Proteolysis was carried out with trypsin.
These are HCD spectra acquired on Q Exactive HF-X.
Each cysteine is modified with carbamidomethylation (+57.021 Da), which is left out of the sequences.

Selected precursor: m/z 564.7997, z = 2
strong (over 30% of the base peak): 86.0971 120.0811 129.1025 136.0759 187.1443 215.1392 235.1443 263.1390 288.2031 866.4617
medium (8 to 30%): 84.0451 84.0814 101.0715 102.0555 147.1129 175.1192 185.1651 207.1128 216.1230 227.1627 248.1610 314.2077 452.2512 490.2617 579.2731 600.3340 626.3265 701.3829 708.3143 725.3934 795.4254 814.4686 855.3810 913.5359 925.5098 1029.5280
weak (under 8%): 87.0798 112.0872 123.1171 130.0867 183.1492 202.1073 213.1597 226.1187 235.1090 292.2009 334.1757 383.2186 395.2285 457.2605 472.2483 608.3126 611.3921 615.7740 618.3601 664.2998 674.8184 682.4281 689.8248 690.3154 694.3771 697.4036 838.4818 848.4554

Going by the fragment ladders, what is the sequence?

The neutral mass calculated from the precursor m/z 564.7997 and charge 2+ is 1127.585 Da.

Starting from water plus a proton (19.018), the y series reads from the C-terminus:
y1 147.1129: +128.0951 = K
y2 248.1610: +101.0481 = T
y3 395.2285: +147.0675 = F
y4 452.2512: +57.0227 = G
y6 694.3771: +242.1259 = a gap that could be E + L/I, or K + N
y7 795.4254: +101.0483 = T
y8 866.4617: +71.0363 = A
y9 1029.5280: +163.0663 = Y
From the last y ion up to MH+: 99.06 = V

Start at 1.007 (a proton) and follow the b series from the N-terminus:
b2 263.1390: +262.1317 = a gap that could be V + Y
b3 334.1757: +71.0367 = A

From these steps alone: VYAT{242.1259}GFTK.

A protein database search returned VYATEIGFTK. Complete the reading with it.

Gap 242.1259 -> EI (242.127)
Whole peptide: calculated 1127.586 Da, measured 1127.585.

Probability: 99%
Fragment matches: {"147.1129": "y1", "248.1610": "y2", "395.2285": "y3", "452.2512": "y4", "694.3771": "y6", "795.4254": "y7", "866.4617": "y8", "1029.5280": "y9", "263.1390": "b2", "334.1757": "b3", "129.1025": "y1-H2O", "130.0867": "y1-NH3", "848.4554": "y8-H2O", "235.1443": "a2", "207.1128": "internal YA-CO", "235.1090": "internal YA", "84.0451": "imm. E-H2O", "84.0814": "imm. K-NH3", "86.0971": "imm. L/I", "102.0555": "imm. E", "120.0811": "imm. F", "136.0759": "imm. Y"}
Another precursor seems to contribute: VRDPGTVLFESTSER (3+), giving y1 175.1192, y5 579.2731, b6 626.3265, y6 708.3143, b7 725.3934, b8 838.4818, y7 855.3810